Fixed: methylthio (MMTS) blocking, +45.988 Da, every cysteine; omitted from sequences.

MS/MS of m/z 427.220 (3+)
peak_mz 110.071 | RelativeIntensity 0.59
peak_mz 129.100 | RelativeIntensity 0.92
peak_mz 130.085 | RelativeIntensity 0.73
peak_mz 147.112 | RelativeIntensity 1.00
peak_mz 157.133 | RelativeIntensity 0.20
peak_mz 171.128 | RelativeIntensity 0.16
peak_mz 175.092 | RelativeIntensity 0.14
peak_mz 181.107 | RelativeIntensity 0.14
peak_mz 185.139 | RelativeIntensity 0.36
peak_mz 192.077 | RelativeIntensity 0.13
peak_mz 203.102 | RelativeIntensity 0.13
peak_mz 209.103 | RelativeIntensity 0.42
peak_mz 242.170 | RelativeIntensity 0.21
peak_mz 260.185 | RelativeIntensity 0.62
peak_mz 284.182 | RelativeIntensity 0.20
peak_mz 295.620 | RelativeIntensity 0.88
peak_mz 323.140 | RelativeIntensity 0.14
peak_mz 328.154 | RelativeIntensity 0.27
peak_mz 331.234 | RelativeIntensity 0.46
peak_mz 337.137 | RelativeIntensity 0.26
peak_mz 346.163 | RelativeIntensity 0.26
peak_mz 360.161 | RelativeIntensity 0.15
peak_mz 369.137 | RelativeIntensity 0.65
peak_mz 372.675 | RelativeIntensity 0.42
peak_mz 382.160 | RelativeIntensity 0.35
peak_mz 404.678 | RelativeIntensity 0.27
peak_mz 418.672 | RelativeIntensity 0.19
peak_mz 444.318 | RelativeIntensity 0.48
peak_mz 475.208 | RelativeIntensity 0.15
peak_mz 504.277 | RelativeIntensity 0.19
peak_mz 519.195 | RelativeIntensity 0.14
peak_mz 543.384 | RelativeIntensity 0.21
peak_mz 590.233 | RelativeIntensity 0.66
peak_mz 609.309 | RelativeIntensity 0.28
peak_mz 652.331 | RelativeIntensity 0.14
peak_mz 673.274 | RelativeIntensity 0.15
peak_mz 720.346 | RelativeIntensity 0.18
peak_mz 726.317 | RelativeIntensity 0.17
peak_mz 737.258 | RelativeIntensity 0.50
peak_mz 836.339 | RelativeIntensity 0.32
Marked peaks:
147.112: y1
295.620: b5^2
130.085: y1-NH3
590.233: b5
369.137: b6^2
110.071: H immonium
444.318: y4
331.234: y3
209.103: b2
836.339: b7
328.154: b3-H2O
346.163: b3
543.384: y5
418.672: b7^2
673.274: b6-CH4SO
475.208: b4
181.107: a2
519.195: int HHED
Proposed peptide: AHHEDM(+15.99)VLALK - 99%
Formula: C55H90N16O17S
Monoisotopic mass: 1278.6391 Da
Bond coverage: 8 of 10
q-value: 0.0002
Neutral mass: 1278.638 Da
Order taken from the database: A1-H2, A9-L10

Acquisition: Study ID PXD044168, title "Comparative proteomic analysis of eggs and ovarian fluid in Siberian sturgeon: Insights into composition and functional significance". Sample from Acipenser baerii. Enzymatic digestion was performed using trypsin. Instrument of acquisition: Orbitrap Exploris 480.